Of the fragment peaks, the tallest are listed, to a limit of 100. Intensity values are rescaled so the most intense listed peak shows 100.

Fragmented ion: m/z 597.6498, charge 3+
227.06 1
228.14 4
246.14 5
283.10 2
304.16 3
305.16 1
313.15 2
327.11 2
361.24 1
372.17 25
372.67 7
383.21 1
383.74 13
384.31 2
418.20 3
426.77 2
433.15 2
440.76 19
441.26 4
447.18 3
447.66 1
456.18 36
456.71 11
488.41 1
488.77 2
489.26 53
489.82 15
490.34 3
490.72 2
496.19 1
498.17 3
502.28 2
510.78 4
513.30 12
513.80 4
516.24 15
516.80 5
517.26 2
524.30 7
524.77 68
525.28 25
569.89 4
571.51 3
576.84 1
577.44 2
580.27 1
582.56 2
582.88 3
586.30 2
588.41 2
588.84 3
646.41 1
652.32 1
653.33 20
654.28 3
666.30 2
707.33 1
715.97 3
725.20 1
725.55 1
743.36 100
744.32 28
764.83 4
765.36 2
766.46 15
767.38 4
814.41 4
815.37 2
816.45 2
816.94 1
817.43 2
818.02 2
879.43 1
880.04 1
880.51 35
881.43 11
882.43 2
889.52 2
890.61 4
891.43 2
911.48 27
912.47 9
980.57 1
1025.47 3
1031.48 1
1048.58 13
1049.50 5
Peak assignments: 246.14 -> y2, 743.36 -> y7, 372.17 -> y7^2, 814.41 -> y8, 911.48 -> y9, 456.18 -> y9^2, 1025.47 -> y10, 513.30 -> y10^2, 569.89 -> y11^2, 653.33 -> b3, 766.46 -> b4, 383.74 -> b4^2, 880.51 -> b5, 440.76 -> b5^2, 489.26 -> b6^2, 1048.58 -> b7, 524.77 -> b7^2, 715.97 -> b11^2, 228.14 -> y2-H2O, 654.28 -> b3 iso1, 744.32 -> y7 iso1, 767.38 -> b4 iso1, 815.37 -> y8 iso1, 881.43 -> b5 iso1, 912.47 -> y9 iso1, 1049.50 -> b7 iso1
Putative peptide: [+304.2071]-QGYLNPAPEGVDAR
Certainty: confident, 99%
Next best: -
Monoisotopic mass: 1789.9284 Da
Mass error: -0.4 ppm
Backbone bonds with an ion: 7 of 13
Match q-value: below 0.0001
From protein: Putative serine protease (KY5_1493, A0A291Q463)
Residues: 168-181
Measured neutral mass: 1789.928 Da
Stretches of unproven order: Q1-Y3, P8-V11, A13-R14

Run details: Taxonomy: Streptomyces formicae. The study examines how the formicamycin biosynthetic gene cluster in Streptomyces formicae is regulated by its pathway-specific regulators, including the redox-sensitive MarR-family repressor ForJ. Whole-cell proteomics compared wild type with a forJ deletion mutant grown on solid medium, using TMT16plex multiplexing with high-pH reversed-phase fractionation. Conditions of this sample: material: whole-cell biomass; medium: SFM agar; time: 5 days growth. Peptides were produced with trypsin as the protease. The instrument was Orbitrap Eclipse, and the fragmentation method was CID. Low-resolution MS/MS; allow 0.5 m/z on fragment masses.